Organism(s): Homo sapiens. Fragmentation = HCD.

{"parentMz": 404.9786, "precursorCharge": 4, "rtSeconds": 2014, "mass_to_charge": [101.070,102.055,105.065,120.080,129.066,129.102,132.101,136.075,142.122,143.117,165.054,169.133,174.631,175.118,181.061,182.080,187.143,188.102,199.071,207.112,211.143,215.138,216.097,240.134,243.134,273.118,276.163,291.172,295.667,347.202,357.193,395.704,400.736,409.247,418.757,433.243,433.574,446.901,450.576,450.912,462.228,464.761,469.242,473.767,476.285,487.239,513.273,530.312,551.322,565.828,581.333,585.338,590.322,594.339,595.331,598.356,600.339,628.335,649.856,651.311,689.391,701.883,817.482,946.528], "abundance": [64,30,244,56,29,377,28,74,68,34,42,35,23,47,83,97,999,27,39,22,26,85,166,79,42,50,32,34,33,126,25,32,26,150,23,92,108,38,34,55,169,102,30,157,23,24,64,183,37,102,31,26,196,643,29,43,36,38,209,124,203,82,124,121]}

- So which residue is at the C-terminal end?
  Arginine (R).

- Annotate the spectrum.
  187.143,a2
594.339,y11++
649.856,y12-NH3++
689.391,y6
590.322,y5
530.312,y9++
462.228,y4
216.097,int(SQ)
473.767,y8++
409.247,y7++
347.202,y3
817.482,y7
946.528,y8
464.761,b9++
565.828,y10++
215.138,b2
701.883,y13++
101.070,immonium Q
273.118,int(SQG)
175.118,y1
243.134,int(IE)
295.667,y5++
276.163,y2
469.242,b5-H2O
102.055,immonium E
129.066,int(GA)
188.102,int(SQ-CO)
585.338,y11-H2O++
400.736,y7-NH3++

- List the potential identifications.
  TISQGAIEKVKDATR [99%]

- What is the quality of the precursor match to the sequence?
  We calculate m/z 404.9796, so the error is -2.5 ppm.

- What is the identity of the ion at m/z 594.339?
  m/z 594.339 is labelled y11++, which refers to the last 11 residues (GAIEKVKDATR), charge 2+.

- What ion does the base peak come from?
  It is a2 at m/z 187.143: the first 2 residues (TI), charge 1+, minus CO.